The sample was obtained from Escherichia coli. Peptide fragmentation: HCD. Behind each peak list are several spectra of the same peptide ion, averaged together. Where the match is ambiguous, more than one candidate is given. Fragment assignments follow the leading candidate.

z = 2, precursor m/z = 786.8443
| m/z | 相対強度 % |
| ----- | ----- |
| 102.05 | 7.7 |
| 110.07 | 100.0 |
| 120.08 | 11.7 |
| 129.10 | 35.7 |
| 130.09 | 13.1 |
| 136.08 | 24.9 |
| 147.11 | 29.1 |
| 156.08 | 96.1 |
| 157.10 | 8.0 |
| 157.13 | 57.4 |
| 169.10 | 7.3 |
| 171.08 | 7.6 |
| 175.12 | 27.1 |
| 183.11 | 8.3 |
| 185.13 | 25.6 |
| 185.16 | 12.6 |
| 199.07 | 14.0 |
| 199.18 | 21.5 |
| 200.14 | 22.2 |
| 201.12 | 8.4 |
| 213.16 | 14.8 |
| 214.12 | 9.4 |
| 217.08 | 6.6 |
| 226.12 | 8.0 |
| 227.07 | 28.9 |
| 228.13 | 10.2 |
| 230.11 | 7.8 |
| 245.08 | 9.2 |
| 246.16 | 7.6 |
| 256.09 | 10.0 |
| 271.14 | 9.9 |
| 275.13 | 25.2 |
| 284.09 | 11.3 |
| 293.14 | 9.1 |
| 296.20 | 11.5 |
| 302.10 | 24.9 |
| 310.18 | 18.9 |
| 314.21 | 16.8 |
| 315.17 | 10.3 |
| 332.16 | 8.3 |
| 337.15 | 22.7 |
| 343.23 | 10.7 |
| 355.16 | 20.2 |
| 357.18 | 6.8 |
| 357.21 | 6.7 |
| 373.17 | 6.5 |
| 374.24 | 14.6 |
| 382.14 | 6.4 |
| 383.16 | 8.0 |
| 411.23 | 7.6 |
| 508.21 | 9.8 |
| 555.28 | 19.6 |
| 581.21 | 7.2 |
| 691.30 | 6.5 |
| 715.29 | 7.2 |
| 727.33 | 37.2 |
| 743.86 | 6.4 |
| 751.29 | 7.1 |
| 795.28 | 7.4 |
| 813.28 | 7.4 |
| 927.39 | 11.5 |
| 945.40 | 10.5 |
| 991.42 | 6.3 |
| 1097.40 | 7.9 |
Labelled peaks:
- y1, 147.11
- y2, 310.18
- y3, 411.23
- y5, 555.28
- y7, 727.33
- y8, 945.40
- b2, 245.08
- b3, 302.10
- y1-H2O, 129.10
- y1-NH3, 130.09
- y7-H2O 2+, 355.16
- y8-H2O, 927.39
- b2-H2O, 227.07
- b3-H2O, 284.09
- b4-H2O, 383.16
- a1, 102.05
- a2, 217.08
- internal-GVN, 271.14
- immonium Y, 136.08
Putative peptide: EDGVNIW[Dioxidation]GDGSTYK [near certain]
Mods: dioxidation on W7 | Elemental formula: C67H97N17O27 | From protein: Argininosuccinate synthase (argG, P0A6E4)